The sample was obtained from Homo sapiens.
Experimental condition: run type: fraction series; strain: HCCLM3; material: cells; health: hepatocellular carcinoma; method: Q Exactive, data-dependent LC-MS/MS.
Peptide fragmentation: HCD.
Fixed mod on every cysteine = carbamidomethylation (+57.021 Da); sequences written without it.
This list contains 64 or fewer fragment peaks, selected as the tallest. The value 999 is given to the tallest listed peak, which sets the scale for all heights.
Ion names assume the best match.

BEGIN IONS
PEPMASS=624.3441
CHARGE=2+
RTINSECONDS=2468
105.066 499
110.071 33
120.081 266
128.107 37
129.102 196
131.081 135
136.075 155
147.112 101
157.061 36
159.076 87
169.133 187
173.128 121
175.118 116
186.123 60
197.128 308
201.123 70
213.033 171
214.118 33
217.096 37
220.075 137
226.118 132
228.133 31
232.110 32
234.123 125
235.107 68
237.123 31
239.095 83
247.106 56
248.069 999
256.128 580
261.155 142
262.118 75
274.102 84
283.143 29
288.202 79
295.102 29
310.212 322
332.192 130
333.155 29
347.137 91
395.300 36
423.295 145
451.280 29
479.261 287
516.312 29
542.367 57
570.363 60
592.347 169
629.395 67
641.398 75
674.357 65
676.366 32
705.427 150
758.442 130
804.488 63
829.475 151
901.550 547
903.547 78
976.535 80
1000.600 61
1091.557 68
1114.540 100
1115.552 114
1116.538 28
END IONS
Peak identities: b2 248.069; y8 901.550; int. PVL 310.212; y4 479.261; immonium F 120.081; y1-H2O 129.102; y5 592.347; y6 705.427; int. PVLI 423.295; y2 261.155; a2 220.075; y3 332.192; y1 147.112; b3 347.137; int. PVLIFA 641.398; y7 804.488; int. PVLIF 570.363; y8++ 451.280; int. FAN 333.155
Proposed peptide: SCVPVLIFANK
Match confidence: 0.99
Alternatives: -
Elemental formula: C57H94N14O15S | Theoretical neutral mass: 1246.6744 Da | Precursor error: -0.6 ppm | Matched intensity: 46% | From protein: ADP-ribosylation factor-like protein 3 (ARL3, P36405) | Protein's organism: Homo sapiens | Residues whose order the peaks leave open: S1-C2